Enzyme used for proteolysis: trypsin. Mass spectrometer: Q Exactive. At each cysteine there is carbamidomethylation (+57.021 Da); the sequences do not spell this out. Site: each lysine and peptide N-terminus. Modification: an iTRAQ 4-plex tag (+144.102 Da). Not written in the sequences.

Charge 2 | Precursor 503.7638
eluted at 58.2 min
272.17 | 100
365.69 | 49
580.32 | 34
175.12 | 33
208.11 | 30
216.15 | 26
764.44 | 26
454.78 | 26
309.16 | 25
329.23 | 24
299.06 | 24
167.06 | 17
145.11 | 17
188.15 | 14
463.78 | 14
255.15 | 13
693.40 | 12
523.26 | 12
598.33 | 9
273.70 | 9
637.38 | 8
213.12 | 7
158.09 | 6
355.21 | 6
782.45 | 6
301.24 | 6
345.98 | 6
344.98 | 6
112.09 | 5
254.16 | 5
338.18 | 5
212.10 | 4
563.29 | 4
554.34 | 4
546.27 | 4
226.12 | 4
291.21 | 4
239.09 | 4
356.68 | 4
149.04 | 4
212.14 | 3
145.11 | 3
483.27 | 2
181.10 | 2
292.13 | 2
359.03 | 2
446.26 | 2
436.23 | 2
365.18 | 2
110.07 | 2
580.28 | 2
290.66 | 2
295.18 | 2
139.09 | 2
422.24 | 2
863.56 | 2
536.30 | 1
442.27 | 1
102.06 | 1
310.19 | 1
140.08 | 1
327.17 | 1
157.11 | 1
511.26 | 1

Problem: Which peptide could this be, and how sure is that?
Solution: {"ALPQT(ph)PR": "almost certain, 99%"}

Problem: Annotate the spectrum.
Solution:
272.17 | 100 y(2)
365.69 | 49 unassigned
580.32 | 34 y(5)-H3PO4
175.12 | 33 y(1)
208.11 | 30 unassigned
216.15 | 26 b(1)
764.44 | 26 unassigned
454.78 | 26 parent-H3PO4^2
309.16 | 25 unassigned
329.23 | 24 b(2)
299.06 | 24 unassigned
167.06 | 17 unassigned
145.11 | 17 tag ion
188.15 | 14 a(1)
463.78 | 14 unassigned
255.15 | 13 y(2)-NH3
693.40 | 12 y(6)-H3PO4
523.26 | 12 unassigned
598.33 | 9 unassigned
273.70 | 9 unassigned
637.38 | 8 b(5)-H3PO4
213.12 | 7 unassigned
158.09 | 6 y(1)-NH3
355.21 | 6 y(3)-H3PO4
782.45 | 6 unassigned
301.24 | 6 a(2)
345.98 | 6 unassigned
344.98 | 6 unassigned
112.09 | 5 immonium R-NH3
254.16 | 5 y(2)-H2O
338.18 | 5 unassigned
212.10 | 4 unassigned
563.29 | 4 unassigned
554.34 | 4 b(4)
546.27 | 4 unassigned
226.12 | 4 int(PQ)
291.21 | 4 unassigned
239.09 | 4 unassigned
356.68 | 4 unassigned
149.04 | 4 unassigned
212.14 | 3 unassigned
145.11 | 3 unassigned
483.27 | 2 y(4)-H3PO4
181.10 | 2 unassigned
292.13 | 2 unassigned
359.03 | 2 unassigned
446.26 | 2 unassigned
436.23 | 2 unassigned
365.18 | 2 unassigned
110.07 | 2 unassigned
580.28 | 2 unassigned
290.66 | 2 y(5)-H3PO4^2
295.18 | 2 unassigned
139.09 | 2 unassigned
422.24 | 2 unassigned
863.56 | 2 unassigned
536.30 | 1 unassigned
442.27 | 1 unassigned
102.06 | 1 unassigned
310.19 | 1 unassigned
140.08 | 1 unassigned
327.17 | 1 unassigned
157.11 | 1 y(1)-H2O
511.26 | 1 unassigned

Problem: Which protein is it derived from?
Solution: Serine/arginine repetitive matrix protein 2 (Srrm2, Q8BTI8), residues 1444 to 1450.

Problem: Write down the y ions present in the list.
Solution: y1 and y2.